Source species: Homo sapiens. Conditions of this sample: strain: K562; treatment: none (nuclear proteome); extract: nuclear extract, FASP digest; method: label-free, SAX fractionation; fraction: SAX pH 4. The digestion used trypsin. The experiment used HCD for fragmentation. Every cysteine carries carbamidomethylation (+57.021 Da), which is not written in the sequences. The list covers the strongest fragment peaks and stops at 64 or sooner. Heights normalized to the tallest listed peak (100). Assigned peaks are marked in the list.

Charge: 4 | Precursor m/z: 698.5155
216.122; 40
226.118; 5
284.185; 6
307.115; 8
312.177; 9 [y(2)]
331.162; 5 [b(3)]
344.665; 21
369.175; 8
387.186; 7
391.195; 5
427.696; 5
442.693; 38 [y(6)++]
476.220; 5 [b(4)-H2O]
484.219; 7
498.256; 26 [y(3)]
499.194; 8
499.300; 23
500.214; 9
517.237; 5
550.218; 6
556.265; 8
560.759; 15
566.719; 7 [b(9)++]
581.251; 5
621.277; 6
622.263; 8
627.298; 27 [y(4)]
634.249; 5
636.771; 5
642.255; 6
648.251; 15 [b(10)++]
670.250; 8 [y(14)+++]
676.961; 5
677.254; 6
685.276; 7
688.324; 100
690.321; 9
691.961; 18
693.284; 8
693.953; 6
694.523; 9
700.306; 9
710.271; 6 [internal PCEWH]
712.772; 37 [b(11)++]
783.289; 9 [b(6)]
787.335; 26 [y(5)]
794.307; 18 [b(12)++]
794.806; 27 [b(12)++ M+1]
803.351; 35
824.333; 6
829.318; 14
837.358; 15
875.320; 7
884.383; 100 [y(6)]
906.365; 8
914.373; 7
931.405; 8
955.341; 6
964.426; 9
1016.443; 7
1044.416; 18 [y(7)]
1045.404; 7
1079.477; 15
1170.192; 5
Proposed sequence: SDKYCEPHDYEYCCPCEWHR
Confidence: confident, 99%
Modified residues: only the fixed ones
Molecular formula: C118H159N33O39S4
Protein match: Flap endonuclease GEN homolog 1 (GEN1, Q17RS7)
Organism: Homo sapiens
Precursor neutral mass: 2790.033 Da